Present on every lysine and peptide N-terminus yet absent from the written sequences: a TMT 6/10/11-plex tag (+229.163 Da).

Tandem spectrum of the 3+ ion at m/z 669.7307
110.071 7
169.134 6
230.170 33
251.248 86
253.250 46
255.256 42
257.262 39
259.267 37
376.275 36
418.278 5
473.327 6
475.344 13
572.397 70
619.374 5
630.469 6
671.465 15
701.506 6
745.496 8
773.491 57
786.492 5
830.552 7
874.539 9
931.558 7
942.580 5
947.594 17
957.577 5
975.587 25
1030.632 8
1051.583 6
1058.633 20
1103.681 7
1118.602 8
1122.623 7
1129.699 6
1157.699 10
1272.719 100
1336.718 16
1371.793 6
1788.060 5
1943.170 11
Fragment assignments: {"y1": 376.275, "y2": 475.344, "y3": 572.397, "y4": 671.465, "y5": 786.492, "b3": 773.491, "b4": 874.539, "b5": 975.587, "b6": 1122.623, "b8": 1336.718, "b5-18": 957.577, "b7-64": 1157.699, "b8-64": 1272.719, "b9-64": 1371.793, "a2": 630.469, "a3": 745.496, "a5": 947.594, "cleaved tag": 230.170}
Rank 1: AKDTTM(ox)VDVPVK
Match probability: 0.99
Modified residues: oxidation on M6
Elemental formula: C80[13C]12H158N17[15N]3O26S
Theoretical neutral mass: 2006.1690 Da
Mass error: +0.6 ppm
Bonds covered: 9 of 11
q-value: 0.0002
Residues the ladder does not order: A1-D3

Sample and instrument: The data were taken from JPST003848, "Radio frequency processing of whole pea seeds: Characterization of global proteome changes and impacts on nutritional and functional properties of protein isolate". Taxon: Lathyrus oleraceus subsp. oleraceus. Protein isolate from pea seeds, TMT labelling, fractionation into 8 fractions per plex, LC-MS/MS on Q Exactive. Sample conditions: material: seed protein isolate. Proteins were cut into peptides with trypsin. Note that the instrument was Q Exactive.